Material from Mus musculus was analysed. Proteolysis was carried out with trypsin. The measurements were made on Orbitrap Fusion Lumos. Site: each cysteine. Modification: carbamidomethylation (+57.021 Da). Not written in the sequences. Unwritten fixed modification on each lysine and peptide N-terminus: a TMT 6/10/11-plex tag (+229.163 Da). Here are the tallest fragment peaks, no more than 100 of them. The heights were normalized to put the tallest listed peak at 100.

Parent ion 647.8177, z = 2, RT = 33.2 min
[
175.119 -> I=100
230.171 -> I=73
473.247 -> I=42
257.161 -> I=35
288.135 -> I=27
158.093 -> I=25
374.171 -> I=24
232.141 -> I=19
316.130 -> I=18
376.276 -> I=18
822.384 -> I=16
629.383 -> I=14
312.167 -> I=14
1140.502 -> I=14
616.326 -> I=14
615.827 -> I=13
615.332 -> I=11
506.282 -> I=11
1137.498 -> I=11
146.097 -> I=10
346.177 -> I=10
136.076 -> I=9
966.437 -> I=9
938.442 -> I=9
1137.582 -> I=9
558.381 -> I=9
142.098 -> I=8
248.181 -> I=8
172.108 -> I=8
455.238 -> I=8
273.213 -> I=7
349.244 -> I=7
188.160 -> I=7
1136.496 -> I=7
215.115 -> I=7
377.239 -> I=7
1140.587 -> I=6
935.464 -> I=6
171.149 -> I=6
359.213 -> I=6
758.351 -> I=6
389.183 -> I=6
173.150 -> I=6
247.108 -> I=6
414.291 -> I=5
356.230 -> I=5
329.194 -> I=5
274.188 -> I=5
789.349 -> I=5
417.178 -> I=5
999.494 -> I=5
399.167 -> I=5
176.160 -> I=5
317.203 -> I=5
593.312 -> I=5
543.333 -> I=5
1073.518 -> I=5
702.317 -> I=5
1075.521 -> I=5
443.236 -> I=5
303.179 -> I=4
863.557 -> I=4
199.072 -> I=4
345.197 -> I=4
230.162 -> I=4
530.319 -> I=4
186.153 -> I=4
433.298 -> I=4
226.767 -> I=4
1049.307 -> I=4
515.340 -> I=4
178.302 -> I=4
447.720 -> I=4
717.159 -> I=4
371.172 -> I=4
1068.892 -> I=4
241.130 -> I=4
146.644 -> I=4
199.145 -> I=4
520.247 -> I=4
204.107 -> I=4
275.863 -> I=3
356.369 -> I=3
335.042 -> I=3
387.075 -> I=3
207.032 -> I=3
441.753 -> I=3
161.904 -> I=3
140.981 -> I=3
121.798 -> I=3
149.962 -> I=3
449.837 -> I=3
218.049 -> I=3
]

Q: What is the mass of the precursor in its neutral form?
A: Multiplying (m/z − 1.00728) by 2 gives a neutral mass of 1293.621 Da.

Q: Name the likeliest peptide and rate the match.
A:
1. FESGGDGSPGR, probability 99%

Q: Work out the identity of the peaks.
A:
- 158.093: y1-NH3+
- 175.119: y1+
- 215.115: y2-NH3+
- 230.171: tag ion
- 232.141: y2+
- 312.167: y3-NH3+
- 329.194: y3+
- 349.244: a1+
- 377.239: b1+
- 455.238: y5-H2O+
- 473.247: y5+
- 506.282: b2+
- 593.312: b3+
- 702.317: y8+
- 789.349: y9+
- 822.384: b6+
- 938.442: a8+
- 966.437: b8+